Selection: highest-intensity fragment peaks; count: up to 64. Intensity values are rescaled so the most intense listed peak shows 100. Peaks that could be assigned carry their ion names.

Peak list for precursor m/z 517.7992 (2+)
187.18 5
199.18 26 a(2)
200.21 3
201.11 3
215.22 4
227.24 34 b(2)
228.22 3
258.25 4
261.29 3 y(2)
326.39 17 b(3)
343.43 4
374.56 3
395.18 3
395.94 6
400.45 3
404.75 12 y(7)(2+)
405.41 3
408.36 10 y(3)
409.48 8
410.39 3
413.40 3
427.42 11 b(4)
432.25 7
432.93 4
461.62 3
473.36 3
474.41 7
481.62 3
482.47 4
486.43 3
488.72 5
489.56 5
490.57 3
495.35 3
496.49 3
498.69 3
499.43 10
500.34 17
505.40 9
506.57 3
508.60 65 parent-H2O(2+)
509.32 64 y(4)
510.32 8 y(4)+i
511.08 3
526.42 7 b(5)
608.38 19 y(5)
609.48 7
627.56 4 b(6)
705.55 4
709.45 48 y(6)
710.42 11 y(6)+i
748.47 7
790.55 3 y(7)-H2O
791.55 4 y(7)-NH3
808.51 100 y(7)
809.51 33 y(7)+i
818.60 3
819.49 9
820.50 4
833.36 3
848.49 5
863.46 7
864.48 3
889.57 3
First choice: IIVTVTM(ox)NK
Certainty: confident
Other candidates: none
Mods: oxidation on M7
Chemical formula: C45H83N11O14S
Matched intensity: 69%
Cleavages seen: 6 of 8
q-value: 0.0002
Neutral mass: 1033.584 Da
Order not fixed by the main ion series: N8-K9

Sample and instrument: Species in the dataset: Bathymodiolus thermophilus and Bathymodiolus azoricus. Recorded for this sample: material: gill tissue. Digested with trypsin. MS2 resolution: low (0.5 m/z tolerance).